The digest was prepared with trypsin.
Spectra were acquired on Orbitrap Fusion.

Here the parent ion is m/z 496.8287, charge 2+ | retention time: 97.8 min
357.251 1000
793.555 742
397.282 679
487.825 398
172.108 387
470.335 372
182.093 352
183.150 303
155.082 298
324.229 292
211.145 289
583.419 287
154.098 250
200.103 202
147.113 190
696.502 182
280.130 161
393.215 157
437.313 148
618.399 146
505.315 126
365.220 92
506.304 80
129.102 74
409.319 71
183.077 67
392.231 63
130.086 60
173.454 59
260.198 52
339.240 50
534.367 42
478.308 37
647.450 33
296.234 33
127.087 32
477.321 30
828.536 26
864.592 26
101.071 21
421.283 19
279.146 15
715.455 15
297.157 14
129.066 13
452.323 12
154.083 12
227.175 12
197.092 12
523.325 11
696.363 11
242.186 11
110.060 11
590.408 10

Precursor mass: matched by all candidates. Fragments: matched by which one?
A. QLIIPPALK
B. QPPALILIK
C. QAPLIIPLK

C: QAPLIIPLK.

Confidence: 0.99
Fragment ions: y1 = 147.113 | y2 = 260.198 | y3 = 357.251 | y4 = 470.335 | y5 = 583.419 | y6 = 696.502 | y7 = 793.555 | y7++ = 397.282 | y8 = 864.592 | b2 = 200.103 | b3 = 297.157 | b5 = 523.325 | y1-H2O = 129.102 | y1-NH3 = 130.086 | y2-H2O = 242.186 | y3-H2O = 339.240 | y4-H2O = 452.323 | b2-H2O = 182.093 | b2-NH3 = 183.077 | b3-H2O = 279.146 | b3-NH3 = 280.130 | b4-H2O = 392.231 | b4-NH3 = 393.215 | b5-H2O = 505.315 | b6-H2O = 618.399 | b7-H2O = 715.455 | b8-H2O = 828.536 | a1 = 101.071 | a2 = 172.108 | prec-H2O++ = 487.825 | internal PL-CO = 183.150 | internal PL = 211.145 | internal LI = 227.175 | internal PLI = 324.229 | internal PLII = 437.313 | internal PLIIP = 534.367 | internal PLIIPL = 647.450